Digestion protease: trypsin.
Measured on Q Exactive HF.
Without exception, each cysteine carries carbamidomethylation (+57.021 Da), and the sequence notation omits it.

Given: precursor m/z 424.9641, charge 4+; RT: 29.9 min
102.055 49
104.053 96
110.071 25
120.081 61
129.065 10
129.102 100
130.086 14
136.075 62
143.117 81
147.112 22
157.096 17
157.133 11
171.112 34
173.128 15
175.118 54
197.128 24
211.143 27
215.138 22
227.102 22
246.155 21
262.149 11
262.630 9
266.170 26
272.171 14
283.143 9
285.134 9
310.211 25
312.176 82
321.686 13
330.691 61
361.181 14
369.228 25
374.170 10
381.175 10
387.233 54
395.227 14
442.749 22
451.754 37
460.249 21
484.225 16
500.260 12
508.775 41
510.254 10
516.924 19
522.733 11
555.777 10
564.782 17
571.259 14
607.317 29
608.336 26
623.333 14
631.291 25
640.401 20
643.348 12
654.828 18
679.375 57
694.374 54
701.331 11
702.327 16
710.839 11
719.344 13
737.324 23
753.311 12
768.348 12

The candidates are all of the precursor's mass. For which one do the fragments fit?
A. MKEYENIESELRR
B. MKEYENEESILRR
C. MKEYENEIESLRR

It's C: MKEYENEIESLRR. The counts of b and y ions that match are 6 for A, 6 for B and 8 for C.

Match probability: 99%
What each peak is:
y1: 175.12
y4++: 266.17
y5++: 330.69
y6++: 387.23
y7++: 451.75
y8++: 508.78
y10++: 654.83
y11++: 719.34
y5-NH3: 643.35
y5-H2O++: 321.69
y7-H2O++: 442.75
y8-NH3++: 500.26
y9-NH3++: 564.78
y11-NH3++: 710.84
Imm-E: 102.06
Imm-M: 104.05
Imm-Y: 136.08